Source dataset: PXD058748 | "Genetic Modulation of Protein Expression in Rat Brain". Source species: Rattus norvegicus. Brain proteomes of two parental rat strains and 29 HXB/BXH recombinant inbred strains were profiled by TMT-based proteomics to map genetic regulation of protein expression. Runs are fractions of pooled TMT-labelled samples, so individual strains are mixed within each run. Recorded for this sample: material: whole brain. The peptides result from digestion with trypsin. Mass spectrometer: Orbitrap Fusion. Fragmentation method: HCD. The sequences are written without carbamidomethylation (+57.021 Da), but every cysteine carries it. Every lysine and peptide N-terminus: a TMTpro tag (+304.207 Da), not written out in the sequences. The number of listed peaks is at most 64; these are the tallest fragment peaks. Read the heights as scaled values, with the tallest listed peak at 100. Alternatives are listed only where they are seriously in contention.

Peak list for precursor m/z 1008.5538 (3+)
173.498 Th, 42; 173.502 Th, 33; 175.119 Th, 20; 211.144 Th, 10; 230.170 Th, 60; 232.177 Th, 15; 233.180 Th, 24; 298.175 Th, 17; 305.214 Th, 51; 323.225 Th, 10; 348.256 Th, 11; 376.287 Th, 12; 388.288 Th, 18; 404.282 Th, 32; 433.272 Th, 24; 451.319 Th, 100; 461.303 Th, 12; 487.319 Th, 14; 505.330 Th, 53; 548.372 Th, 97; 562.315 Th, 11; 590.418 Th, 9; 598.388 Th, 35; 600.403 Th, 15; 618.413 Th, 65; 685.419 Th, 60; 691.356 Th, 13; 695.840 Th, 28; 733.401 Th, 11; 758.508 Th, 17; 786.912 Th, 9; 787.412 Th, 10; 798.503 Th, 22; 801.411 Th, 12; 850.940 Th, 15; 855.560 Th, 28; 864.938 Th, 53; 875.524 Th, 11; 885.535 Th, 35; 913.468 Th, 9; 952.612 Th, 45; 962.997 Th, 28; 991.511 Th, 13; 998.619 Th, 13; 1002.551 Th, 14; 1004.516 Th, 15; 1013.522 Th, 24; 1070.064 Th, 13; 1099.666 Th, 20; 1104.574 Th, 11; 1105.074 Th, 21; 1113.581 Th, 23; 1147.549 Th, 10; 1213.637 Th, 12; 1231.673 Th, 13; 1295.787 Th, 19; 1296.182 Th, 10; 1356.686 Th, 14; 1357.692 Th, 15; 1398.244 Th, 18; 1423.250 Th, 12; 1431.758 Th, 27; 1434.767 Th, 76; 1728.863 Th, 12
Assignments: 211.144 = int PI, 298.175 = int PVT, 305.214 = tag ion, 433.272 = b1, 451.319 = y1, 562.315 = b2, 598.388 = y2, 685.419 = y3, 691.356 = b3, 695.840 = b9++, 798.503 = y4, 864.938 = b12++, 885.535 = y5, 913.468 = b13++, 962.997 = b14++, 998.619 = y6, 1002.551 = precursor-H2O+++, 1004.516 = b15-H2O++, 1013.522 = b15++, 1070.064 = b16++, 1099.666 = y7, 1104.574 = b17-H2O++, 1105.074 = b17-NH3++, 1113.581 = b17++, 1147.549 = b7-NH3, 1213.637 = b19++, 1231.673 = y19++, 1295.787 = y9, 1728.863 = b12
Possible identities: {"QEESTERPEPIQPVTLSLSFK": "high"}
Modified residues: only the fixed ones | Elemental formula: C122[13C]14H221N29[15N]4O43 | Bonds covered: 13 of 20 | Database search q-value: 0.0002 | Source protein: Selenocysteine-specific elongation factor (Eefsec, A0A8I6AN39) | Measured neutral mass: 3022.640 Da